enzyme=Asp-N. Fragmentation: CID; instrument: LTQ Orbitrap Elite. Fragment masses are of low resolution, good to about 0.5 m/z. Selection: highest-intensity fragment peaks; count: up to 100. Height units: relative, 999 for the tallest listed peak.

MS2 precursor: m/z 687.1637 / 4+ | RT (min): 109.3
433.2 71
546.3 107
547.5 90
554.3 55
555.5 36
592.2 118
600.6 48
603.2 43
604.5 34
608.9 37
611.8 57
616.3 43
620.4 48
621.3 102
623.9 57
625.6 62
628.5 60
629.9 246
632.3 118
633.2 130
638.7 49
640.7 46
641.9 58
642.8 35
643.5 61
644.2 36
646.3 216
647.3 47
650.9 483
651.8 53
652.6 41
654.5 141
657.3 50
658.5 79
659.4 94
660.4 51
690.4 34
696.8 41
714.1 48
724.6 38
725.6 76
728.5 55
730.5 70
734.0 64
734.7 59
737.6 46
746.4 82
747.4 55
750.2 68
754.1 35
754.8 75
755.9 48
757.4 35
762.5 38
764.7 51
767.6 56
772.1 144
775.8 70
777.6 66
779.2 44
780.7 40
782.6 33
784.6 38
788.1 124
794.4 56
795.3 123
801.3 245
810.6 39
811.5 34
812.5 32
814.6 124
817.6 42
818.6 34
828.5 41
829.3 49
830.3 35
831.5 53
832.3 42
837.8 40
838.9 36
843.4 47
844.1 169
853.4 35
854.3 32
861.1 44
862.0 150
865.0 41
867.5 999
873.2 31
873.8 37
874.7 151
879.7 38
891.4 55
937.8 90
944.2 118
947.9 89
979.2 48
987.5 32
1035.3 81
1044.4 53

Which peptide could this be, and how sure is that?
DPIVRRNELKATIGPLLISLISKAAG
ID confidence: confident, 99%
Other contenders: none in contention

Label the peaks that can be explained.
* 433.2 = y5
* 546.3 = y6
* 547.5 = b9++
* 592.2 = b16+++ or y12++
* 629.9 = b17+++
* 659.4 = y7
* 660.4 = y7 13C
* 746.4 = y8
* 772.1 = b21+++
* 867.5 = b24+++
* 874.7 = y18-H2O++
* 944.2 = b17++
* 947.9 = y19++
* 1035.3 = b19-H2O++

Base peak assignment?
m/z 867.5 is b24+++: the first 24 residues (DPIVRRNELKATIGPLLISLISKA), charge 3+.

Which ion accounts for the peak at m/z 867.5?
The peak at m/z 867.5 is b24+++: the first 24 residues (DPIVRRNELKATIGPLLISLISKA), charge 3+.

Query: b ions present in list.
b9, b17, b21 and b24.

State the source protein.
Pumilio homology domain family member 6 (puf6, Q9UU76), residues 473 to 498.